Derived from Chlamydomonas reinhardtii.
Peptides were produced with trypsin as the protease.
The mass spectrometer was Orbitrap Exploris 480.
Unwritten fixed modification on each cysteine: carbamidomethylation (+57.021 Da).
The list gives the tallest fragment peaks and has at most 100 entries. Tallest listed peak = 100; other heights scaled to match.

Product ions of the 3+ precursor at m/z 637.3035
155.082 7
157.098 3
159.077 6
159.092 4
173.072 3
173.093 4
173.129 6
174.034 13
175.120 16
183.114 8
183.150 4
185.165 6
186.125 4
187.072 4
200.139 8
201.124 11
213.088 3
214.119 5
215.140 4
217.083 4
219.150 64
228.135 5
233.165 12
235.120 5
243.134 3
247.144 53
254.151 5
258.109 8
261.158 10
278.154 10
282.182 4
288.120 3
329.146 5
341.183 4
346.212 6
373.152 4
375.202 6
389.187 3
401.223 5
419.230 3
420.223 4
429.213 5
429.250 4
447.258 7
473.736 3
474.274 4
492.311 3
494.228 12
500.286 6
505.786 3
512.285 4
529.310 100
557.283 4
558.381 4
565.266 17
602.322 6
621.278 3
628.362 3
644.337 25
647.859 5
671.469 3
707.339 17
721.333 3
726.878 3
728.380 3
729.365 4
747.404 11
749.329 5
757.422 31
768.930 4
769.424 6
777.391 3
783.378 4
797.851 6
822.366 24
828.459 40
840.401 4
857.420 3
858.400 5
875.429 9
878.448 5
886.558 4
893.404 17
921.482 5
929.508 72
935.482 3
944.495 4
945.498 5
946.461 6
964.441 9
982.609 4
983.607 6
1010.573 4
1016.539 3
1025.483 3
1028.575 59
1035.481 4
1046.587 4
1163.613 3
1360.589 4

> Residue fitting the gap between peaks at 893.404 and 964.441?
Delta = 71.037; match: alanine (A) (residue mass 71.037).

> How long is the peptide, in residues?
Peptide length = 19 residues.

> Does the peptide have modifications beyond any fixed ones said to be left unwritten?
No, none to report.

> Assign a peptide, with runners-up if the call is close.
FLNVNGTEAAADAAASEMK
Probability: 0.99
Close rivals: none

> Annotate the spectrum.
a2 (233.165), b2 (261.158), y2 (278.154), b3 (375.202), y3-H2O (389.187), b4 (474.274), y4 (494.228), y5 (565.266), y7 (707.339), b7-H2O (728.380), b7-NH3 (729.365), y8 (822.366), b8-H2O (857.420), b8-NH3 (858.400), b8 (875.429), y9 (893.404), b9 (946.461), y10 (964.441), y11 (1035.481)
Probably co-isolated: FVVTALDPVASR/2 at m/z 637.86, with y1 (175.120), b2 (247.144), b3 (346.212), b4 (447.258), y5 (529.310), y6 (644.337), y7 (757.422), y8 (828.459), y9 (929.508), y10 (1028.575)